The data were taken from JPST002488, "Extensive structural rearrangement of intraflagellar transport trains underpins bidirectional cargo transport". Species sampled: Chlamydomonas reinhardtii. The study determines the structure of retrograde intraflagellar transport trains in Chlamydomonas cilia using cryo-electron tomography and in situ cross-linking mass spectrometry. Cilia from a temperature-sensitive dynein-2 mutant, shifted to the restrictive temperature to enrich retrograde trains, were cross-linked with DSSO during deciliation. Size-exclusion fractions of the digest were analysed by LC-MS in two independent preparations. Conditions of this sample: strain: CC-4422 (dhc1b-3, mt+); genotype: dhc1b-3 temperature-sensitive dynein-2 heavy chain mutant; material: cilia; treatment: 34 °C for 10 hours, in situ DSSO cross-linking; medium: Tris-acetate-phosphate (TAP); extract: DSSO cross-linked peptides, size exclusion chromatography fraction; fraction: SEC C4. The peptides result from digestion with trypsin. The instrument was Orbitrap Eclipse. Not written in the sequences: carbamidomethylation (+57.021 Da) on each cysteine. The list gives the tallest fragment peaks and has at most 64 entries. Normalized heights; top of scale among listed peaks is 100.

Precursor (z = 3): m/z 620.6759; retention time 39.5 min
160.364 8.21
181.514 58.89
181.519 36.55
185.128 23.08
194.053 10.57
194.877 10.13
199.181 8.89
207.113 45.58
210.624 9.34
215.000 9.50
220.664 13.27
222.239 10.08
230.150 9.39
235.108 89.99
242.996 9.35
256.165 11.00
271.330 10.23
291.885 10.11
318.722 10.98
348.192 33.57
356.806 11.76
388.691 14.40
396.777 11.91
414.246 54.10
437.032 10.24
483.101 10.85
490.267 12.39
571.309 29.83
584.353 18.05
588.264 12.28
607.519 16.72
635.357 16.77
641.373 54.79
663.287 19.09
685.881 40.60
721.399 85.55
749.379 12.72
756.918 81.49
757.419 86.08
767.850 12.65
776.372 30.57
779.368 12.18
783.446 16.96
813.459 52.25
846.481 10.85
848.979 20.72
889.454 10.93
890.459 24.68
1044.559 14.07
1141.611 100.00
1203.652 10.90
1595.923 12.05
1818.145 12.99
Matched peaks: 414.25 y4+, 584.35 y6+ +GL, 641.37 y7+ +G, 783.45 y9+ +AA, 1044.56 y12+ +GGF, 1141.61 y13+ +P, 571.31 y13++, 635.36 y14++ +K, 685.88 y15++ +T, 721.40 y16++ +A, 756.92 y17++ +A, 813.46 y18++ +L, 848.98 y19++ +A, 235.11 b2+ +YA, 348.19 b3+ +L, 490.27 b5+ +AA, 207.11 a2+, 185.13 int AL, 230.15 int TK, 256.17 int ALA, 757.42 y17++ isotope
Proposed sequence: YALAATKPGGFAAGGLPAAR, firm
Chemical formula: C85H134N24O23; Intensity explained: 65%; Cleavages seen: 12 of 19; Species: Chlamydomonas reinhardtii; Precursor neutral mass: 1859.006 Da; Order not shown by the fragments: G9-F11, G15-L16, P17-R20